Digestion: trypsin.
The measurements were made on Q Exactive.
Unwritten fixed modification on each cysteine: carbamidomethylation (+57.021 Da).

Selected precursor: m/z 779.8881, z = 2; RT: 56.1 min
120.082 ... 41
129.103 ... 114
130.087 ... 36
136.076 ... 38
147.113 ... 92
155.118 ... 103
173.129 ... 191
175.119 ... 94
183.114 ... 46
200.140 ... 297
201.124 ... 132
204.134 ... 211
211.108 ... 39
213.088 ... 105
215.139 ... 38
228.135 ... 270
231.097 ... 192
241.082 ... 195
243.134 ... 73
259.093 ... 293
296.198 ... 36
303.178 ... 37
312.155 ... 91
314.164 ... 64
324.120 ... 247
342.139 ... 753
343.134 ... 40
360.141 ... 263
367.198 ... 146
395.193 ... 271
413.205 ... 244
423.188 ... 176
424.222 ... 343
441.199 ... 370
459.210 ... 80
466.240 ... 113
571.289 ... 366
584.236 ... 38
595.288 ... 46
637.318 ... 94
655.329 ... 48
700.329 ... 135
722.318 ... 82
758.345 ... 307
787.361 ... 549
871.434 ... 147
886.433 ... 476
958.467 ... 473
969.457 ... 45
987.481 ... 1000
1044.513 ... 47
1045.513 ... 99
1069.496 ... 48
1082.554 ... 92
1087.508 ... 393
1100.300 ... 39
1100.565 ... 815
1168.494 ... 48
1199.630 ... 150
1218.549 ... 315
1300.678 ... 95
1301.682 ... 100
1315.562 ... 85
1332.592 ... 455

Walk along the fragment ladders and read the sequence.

The neutral mass calculated from the precursor m/z 779.8881 and charge 2+ is 1557.762 Da.

y series, C-terminal residue first, counted from water plus a proton (19.018):
y1 147.113: +128.095 = K
y2 204.134: +57.021 = G
y3 367.198: +163.064 = Y
y4 424.222: +57.024 = G
y5 571.289: +147.067 = F
y6 700.329: +129.040 = E
y7 787.361: +87.032 = S
y8 886.433: +99.072 = V
y9 987.481: +101.048 = T
y10 1100.565: +113.084 = L/I
y11 1199.630: +99.065 = V
y12 1300.678: +101.048 = T
Last y ion to whole peptide (MH+): 258.09 = perhaps E + E

b series from the N-terminal end, starting value H+ (1.007):
b2 259.093: +258.086 = perhaps E + E
b3 360.141: +101.048 = T
b4 459.210: +99.069 = V

So far the sequence reads <258.086>TVLTVSEFGYGK, with masses in place of the unread parts. Read L as L or I.

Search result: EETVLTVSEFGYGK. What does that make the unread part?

258.086 = EE (calculated 258.085)
The peptide's calculated mass is 1557.756 Da.

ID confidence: 0.99
Annotated peaks:
120.082,immonium F
129.103,y1-H2O+
130.087,y1-NH3+
136.076,immonium Y
147.113,y1+
173.129,int(TV-CO)
183.114,int(TV-H2O)
201.124,int(TV)
204.134,y2+
215.139,int(LT)
231.097,a2+
241.082,b2-H2O+
259.093,b2+
360.141,b3+
367.198,y3+
424.222,y4+
441.199,b4-H2O+
459.210,b4+
571.289,y5+
655.329,b6-H2O+
700.329,y6+
787.361,y7+
886.433,y8+
987.481,y9+
1082.554,y10-H2O+
1100.565,y10+
1199.630,y11+
1300.678,y12+
1301.682,y12+ M+1
Probably mixed in: NLNMESIYEYGAR (2+, m/z 780.36): y1+ 175.119, b2+ 228.135, y3+ 303.178, y4+ 466.240, y5+ 595.288, y6+ 758.345, y7+ 871.434, y8+ 958.467, y9+ 1087.508, y10+ 1218.549, y11+ 1332.592